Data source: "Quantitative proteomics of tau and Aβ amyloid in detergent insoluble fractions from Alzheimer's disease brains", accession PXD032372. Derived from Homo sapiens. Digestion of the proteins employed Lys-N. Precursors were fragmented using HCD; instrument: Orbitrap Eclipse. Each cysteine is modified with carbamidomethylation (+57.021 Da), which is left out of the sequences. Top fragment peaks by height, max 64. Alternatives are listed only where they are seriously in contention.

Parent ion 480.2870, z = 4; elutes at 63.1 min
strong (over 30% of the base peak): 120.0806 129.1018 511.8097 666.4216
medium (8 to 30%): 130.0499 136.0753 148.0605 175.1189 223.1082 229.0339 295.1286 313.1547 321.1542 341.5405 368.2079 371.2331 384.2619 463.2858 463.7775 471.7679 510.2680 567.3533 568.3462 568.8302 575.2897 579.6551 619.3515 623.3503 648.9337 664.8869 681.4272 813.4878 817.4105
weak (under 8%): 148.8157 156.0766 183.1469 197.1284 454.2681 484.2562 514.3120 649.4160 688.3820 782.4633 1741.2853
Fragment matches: 175.12 y1, 371.23 y6^2, 463.29 y8^2, 511.81 y9^2, 341.54 y9^3, 568.83 y10^2, 619.35 y11^2, 384.26 b4, 568.35 b6, 681.43 b7, 782.46 b8
Peptide call: KAALPSLTNPPSLSPIRR
Probability: 0.90
Alternatives: nothing close
Modifications: none | Monoisotopic mass: 1917.1160 Da | Share of listed intensity explained: 28% | Backbone bonds with an ion: 8 of 17 | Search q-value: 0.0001 | Organism: Homo sapiens | Precursor neutral mass: 1917.119 Da | Order taken from the database: K1-L4, P5-S6, P11-S12, L13-R17